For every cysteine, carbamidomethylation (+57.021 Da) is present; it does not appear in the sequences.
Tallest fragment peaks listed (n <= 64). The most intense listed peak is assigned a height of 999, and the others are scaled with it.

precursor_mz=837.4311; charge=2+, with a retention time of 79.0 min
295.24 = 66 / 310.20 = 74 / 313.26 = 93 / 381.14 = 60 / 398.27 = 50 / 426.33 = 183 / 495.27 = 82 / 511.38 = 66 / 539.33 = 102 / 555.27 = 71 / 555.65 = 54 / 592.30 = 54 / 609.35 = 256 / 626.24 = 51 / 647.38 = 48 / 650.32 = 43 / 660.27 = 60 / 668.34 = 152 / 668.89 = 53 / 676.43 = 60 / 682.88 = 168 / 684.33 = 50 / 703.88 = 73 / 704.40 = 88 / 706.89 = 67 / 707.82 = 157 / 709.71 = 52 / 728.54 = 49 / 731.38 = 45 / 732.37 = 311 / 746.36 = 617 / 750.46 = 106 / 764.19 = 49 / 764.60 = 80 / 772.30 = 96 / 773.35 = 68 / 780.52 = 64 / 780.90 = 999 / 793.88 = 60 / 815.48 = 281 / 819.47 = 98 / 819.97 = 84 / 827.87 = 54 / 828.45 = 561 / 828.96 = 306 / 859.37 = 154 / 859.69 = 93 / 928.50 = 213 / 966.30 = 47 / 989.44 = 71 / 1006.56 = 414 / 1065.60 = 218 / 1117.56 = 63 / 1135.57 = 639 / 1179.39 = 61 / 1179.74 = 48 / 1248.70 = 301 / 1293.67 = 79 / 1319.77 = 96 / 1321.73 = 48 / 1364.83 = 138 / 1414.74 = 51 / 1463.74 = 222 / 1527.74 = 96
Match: IPGSAIEFIHNNAYK
Assignment confidence: 99%
Mods: none | Molecular formula: C77H116N20O22 | Monoisotopic mass: 1672.8573 Da | Share of listed intensity explained: 75% | Backbone bonds with an ion: 14 of 14 | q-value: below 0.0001 | Species: Prymnesium parvum | Neutral mass: 1672.848 Da
Labelled peaks:
ion	m/z
y2	310.20
y3	381.14
a5	398.27
b5	426.33
y4	495.27
a6	511.38
b6	539.33
y5-NH3	592.30
y5	609.35
b12 2+	647.38
b7-H2O	650.32
y11 2+	660.27
b7	668.34
b13 2+	682.88
y12 2+	703.88
y13 2+	732.37
y6	746.36
y14 2+	780.90
b8	815.48
prec-H2O 2+	828.45
y7	859.37
b9	928.50
y8-NH3	989.44
y8	1006.56
b10	1065.60
y9-H2O	1117.56
y9	1135.57
b11	1179.74
y10	1248.70
b12	1293.67
y11	1319.77
b13	1364.83
y13	1463.74
b14	1527.74

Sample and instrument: Derived from Prymnesium parvum. Conditions of this sample: strain: 12B1; material: lyophilized cell pellet; extract: tryptic peptides (urea/SDS lysate). Peptides were generated by digestion with trypsin. Instrument: Orbitrap Fusion, CID. Fragment tolerance: 0.5 m/z.